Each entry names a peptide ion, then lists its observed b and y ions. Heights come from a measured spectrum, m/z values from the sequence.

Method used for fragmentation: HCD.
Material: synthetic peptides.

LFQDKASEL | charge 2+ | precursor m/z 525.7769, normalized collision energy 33
132.102 : 48 (y1)
261.160 : 50 (b2)
348.177 : 3 (y3)
389.218 : 8 (b3)
395.708 : 5 (b7++)
419.214 : 3 (y4)
460.230 : 4 (b8++)
469.235 : 11 (y8++)
504.245 : 7 (b4)
547.309 : 32 (y5)
632.340 : 4 (b5)
662.336 : 72 (y6)
703.377 : 10 (b6)
790.409 : 100 (b7)
919.452 : 14 (b8)
937.463 : 46 (y8)

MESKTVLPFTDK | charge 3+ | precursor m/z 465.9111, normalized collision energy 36
147.113 : 33 (y1)
261.090 : 18 (b2)
262.140 : 30 (y2)
304.158 : 26 (y5++)
348.122 : 4 (b3)
363.187 : 65 (y3)
476.217 : 4 (b4)
510.256 : 46 (y4)
577.265 : 10 (b5)
607.309 : 100 (y5)
676.333 : 15 (b6)
720.393 : 12 (y6)
819.461 : 3 (y7)
920.509 : 8 (y8)

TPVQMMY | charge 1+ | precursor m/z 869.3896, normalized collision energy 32
182.081 : 8 (y1)
199.108 : 33 (b2)
298.176 : 44 (b3)
313.122 : 18 (y2)
426.235 : 100 (b4)
557.275 : 45 (b5)
572.221 : 6 (y4)
688.316 : 8 (b6)
768.342 : 5 (y6)

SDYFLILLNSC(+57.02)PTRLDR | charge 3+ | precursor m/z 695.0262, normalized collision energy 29
175.119 : 13 (y1)
203.066 : 9 (b2)
366.130 : 30 (b3)
379.219 : 2 (y6++)
459.235 : 3 (y7++)
502.751 : 5 (y8++)
513.198 : 12 (b4)
559.772 : 24 (y9++)
616.314 : 40 (y10++)
626.282 : 14 (b5)
672.856 : 87 (y11++)
729.398 : 100 (y12++)
739.366 : 6 (b6)
785.940 : 79 (y13++)
852.450 : 2 (b7)
859.475 : 49 (y14++)
941.006 : 18 (y15++)
965.534 : 1 (b8)
998.520 : 2 (y16++)

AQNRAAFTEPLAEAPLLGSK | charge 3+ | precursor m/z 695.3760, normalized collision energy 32
147.113 : 9 (y1)
200.103 : 6 (b2)
291.166 : 13 (y3)
307.697 : 2 (y6++)
404.250 : 13 (y4)
430.722 : 6 (b8++)
470.247 : 6 (b4)
495.244 : 8 (b9++)
517.334 : 2 (y5)
541.284 : 6 (b5)
543.770 : 11 (b10++)
548.324 : 42 (y11++)
600.312 : 2 (b11++)
612.321 : 16 (b6)
614.387 : 58 (y6)
635.831 : 2 (b12++)
685.424 : 34 (y7)
759.390 : 31 (b7)
814.467 : 40 (y8)
860.437 : 17 (b8)
885.504 : 82 (y9)
989.480 : 100 (b9)
998.588 : 20 (y10)
1095.641 : 34 (y11)
1199.617 : 2 (b11)
1224.683 : 2 (y12)

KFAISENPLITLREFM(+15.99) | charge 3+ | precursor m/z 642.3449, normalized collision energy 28
166.053 : 28 (y1)
276.171 : 2 (b2)
313.122 : 8 (y2)
356.178 : 1 (y5++)
395.708 : 17 (b7++)
406.702 : 6 (y6++)
444.235 : 37 (b8++)
460.292 : 9 (b4)
463.244 : 8 (y7++)
500.777 : 10 (b9++)
547.324 : 2 (b5)
557.319 : 4 (b10++)
568.313 : 17 (y9++)
598.265 : 16 (y4)
607.843 : 7 (b11++)
625.334 : 2 (y10++)
676.366 : 6 (b6)
711.349 : 22 (y5)
742.435 : 6 (b13++)
790.409 : 100 (b7)
806.956 : 8 (b14++)
812.397 : 92 (y6)
880.491 : 11 (b15++)
887.462 : 2 (b8)
925.481 : 84 (y7)
1000.546 : 28 (b9)
1038.565 : 5 (y8)
1113.630 : 3 (b10)
1135.618 : 4 (y9)

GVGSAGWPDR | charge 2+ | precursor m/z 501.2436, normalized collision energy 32
157.097 : 44 (b2)
175.119 : 31 (y1)
214.119 : 12 (b3)
290.146 : 3 (y2)
301.151 : 5 (b4)
351.172 : 2 (y6++)
372.188 : 2 (b5)
387.199 : 72 (y3)
573.278 : 19 (y4)
615.289 : 1 (b7)
630.299 : 73 (y5)
701.337 : 40 (y6)
788.369 : 16 (y7)
827.368 : 7 (b9)
845.390 : 100 (y8)

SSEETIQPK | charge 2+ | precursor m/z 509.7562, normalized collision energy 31
147.113 : 26 (y1)
175.071 : 35 (b2)
244.166 : 100 (y2)
293.682 : 5 (y5++)
304.114 : 6 (b3)
372.224 : 27 (y3)
433.157 : 4 (b4)
485.308 : 20 (y4)
534.204 : 2 (b5)
586.356 : 60 (y5)
715.398 : 76 (y6)
844.441 : 59 (y7)
931.473 : 8 (y8)

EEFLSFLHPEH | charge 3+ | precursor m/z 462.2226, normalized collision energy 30
156.077 : 34 (y1)
259.092 : 11 (b2)
260.119 : 10 (y4++)
285.119 : 8 (y2)
316.661 : 14 (y5++)
382.172 : 74 (y3)
390.195 : 22 (y6++)
433.711 : 100 (y7++)
490.253 : 33 (y8++)
519.231 : 24 (y4)
563.788 : 7 (y9++)
632.315 : 21 (y5)
779.383 : 11 (y6)
866.416 : 29 (y7)
979.500 : 2 (y8)

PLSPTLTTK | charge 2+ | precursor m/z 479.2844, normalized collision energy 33
147.113 : 21 (y1)
211.144 : 55 (b2)
248.160 : 17 (y2)
298.176 : 28 (b3)
330.700 : 6 (y6++)
349.208 : 35 (y3)
395.229 : 10 (b4)
462.292 : 16 (y4)
496.277 : 7 (b5)
563.340 : 10 (y5)
609.361 : 2 (b6)
660.393 : 61 (y6)
747.425 : 100 (y7)
860.509 : 35 (y8)